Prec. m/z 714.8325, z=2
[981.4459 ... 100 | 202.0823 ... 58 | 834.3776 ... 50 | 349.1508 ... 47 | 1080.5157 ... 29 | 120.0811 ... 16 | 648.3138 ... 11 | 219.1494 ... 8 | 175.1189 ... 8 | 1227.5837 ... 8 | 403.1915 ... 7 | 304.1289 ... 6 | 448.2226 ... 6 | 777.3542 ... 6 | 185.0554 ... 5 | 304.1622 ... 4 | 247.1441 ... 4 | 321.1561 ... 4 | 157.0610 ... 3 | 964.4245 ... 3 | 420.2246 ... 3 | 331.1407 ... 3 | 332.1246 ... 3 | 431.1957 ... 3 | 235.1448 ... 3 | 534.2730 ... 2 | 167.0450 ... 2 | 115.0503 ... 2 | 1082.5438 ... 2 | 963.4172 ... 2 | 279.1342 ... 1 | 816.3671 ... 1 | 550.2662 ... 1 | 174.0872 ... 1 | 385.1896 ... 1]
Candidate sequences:
1. SNFVFGENMVER (prob. 99%)
Modified residues: none
Monoisotopic mass: 1427.6503 Da
Share of listed intensity explained: 93%
Backbone bonds with an ion: 9 of 11
Taxon: Homo sapiens
Peak annotations: y8 = 981.4459; b2 = 202.0823; y7 = 834.3776; b3 = 349.1508; y9 = 1080.5157; F immonium = 120.0811; y5 = 648.3138; internal-FV-CO = 219.1494; y1 = 175.1189; y10 = 1227.5837; b4 = 448.2226; y6 = 777.3542; b2-NH3 = 185.0554; y2 = 304.1622; internal-FV = 247.1441; a3 = 321.1561; y8-NH3 = 964.4245; a4 = 420.2246; b3-H2O = 331.1407; b3-NH3 = 332.1246; b4-NH3 = 431.1957; y4 = 534.2730; y7-H2O = 816.3671; a2 = 174.0872

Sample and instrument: The biological source of the sample is Homo sapiens. Fragmented by HCD.